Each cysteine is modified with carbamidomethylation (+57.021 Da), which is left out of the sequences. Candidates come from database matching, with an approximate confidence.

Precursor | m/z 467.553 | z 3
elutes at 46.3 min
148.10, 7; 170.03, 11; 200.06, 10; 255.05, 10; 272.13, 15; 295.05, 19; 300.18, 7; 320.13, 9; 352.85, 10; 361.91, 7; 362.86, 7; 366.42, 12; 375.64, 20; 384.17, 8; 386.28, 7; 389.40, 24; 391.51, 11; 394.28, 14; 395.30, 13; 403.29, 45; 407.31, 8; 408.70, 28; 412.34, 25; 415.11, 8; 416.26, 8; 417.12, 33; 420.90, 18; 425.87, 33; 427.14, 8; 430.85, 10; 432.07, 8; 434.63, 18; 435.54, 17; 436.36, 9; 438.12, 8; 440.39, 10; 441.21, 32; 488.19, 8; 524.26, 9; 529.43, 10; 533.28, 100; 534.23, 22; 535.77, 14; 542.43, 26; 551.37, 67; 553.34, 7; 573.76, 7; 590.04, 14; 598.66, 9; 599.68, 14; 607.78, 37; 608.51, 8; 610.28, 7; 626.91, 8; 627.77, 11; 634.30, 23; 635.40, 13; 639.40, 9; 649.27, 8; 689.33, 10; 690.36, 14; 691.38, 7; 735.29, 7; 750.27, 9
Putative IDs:
1. WLDHNTTAAKDE [99%]
Modifications: none
Chemical formula: C60H89N17O22
Share of listed intensity explained: 31%
Protein: Probable heat shock protein ssa1 (ssa1, Q10265)
Precursor neutral mass: 1399.637 Da
Peak identities:
y1	148.10
a2	272.13
b2	300.18
b6(2+)	384.17
b3	415.11
b7(2+)	434.63
y5	533.28
y10(2+)	551.37
y11(2+)	607.78
y6	634.30
y6 M+1	635.40
b5-NH3	649.27
y7	735.29

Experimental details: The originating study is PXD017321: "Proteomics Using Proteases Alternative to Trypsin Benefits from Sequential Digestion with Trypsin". Organism(s): Schizosaccharomyces pombe OY26. Sample conditions: strain: oy26; material: whole cell lysate; extract: in-gel digest with GluC. The proteins were cleaved with Glu-C. The measurements used LTQ Orbitrap Elite as the mass spectrometer and CID for fragmentation. The fragment scans are low resolution (about ±0.5 m/z).